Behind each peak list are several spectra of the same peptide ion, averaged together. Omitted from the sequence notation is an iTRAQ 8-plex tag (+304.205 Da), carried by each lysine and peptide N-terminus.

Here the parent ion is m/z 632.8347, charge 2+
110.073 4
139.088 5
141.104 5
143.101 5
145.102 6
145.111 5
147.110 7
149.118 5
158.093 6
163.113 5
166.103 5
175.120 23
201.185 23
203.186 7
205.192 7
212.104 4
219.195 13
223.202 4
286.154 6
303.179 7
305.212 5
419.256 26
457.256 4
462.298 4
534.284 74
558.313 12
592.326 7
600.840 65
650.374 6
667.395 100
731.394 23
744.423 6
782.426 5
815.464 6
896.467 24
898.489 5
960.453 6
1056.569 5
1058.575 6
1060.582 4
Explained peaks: 667.395 (y6-CH4SO); 534.284 (b2); 600.840 (prec-CH4SO(2+)); 419.256 (b1); 731.394 (y6); 175.120 (y1); 303.179 (y2); 286.154 (y2-NH3); 815.464 (b5); 744.423 (b4); 158.093 (y1-NH3); 305.212 (cleaved tag); 898.489 (b6-CH4SO); 782.426 (y7-CH4SO); 457.256 (y4-CH4SO)
Top hit: NDPLAM(+15.99)QR
Match probability: 99%
Modifications: oxidation on M6
Formula: C45[13C]7H89N16[15N]O17S
Calculated mass: 1263.6548 Da
Matched intensity: 66%

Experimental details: Organism of origin: Escherichia coli. Fragmentation: HCD.